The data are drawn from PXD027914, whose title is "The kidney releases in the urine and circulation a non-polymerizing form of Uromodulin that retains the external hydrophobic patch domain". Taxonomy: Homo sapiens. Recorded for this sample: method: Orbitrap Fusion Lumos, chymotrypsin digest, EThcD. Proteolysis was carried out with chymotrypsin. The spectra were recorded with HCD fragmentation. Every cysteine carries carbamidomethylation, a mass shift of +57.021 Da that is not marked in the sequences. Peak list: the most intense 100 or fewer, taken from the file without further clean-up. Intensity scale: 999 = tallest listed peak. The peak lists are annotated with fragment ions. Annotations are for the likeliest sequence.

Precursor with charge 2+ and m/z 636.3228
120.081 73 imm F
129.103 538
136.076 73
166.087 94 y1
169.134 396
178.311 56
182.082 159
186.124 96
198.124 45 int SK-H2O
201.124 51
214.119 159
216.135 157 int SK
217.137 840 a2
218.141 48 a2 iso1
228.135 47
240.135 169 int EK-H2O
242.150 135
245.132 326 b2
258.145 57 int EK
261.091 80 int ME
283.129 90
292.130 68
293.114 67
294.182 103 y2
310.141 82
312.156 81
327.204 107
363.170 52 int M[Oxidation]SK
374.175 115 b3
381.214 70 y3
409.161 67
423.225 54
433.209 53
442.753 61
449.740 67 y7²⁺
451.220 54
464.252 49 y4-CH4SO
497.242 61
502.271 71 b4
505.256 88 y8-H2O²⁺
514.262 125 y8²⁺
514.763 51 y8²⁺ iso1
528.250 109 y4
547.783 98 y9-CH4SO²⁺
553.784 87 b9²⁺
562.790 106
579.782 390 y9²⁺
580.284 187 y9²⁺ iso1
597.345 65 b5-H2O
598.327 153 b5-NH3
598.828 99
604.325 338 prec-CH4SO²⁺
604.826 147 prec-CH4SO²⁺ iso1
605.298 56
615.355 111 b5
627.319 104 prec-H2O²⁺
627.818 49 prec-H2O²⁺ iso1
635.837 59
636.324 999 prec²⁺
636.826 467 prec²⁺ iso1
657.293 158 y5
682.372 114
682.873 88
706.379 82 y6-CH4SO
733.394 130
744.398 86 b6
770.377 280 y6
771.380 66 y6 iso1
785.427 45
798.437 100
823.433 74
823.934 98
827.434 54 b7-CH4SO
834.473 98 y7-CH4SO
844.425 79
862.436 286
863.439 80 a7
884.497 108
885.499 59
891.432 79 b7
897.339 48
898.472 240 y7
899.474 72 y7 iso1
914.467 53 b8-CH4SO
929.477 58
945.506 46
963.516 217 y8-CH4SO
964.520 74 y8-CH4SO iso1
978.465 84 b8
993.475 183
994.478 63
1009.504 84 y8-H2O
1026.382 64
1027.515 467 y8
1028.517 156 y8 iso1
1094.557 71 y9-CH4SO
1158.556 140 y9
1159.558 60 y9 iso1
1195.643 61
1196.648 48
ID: IMEKLEM[Oxidation]SKF
Conf.: 99%
PTMs: oxidation on M7 | Precursor error: +0.7 ppm | Share of listed intensity explained: 65% | Cleavages seen: 9 of 9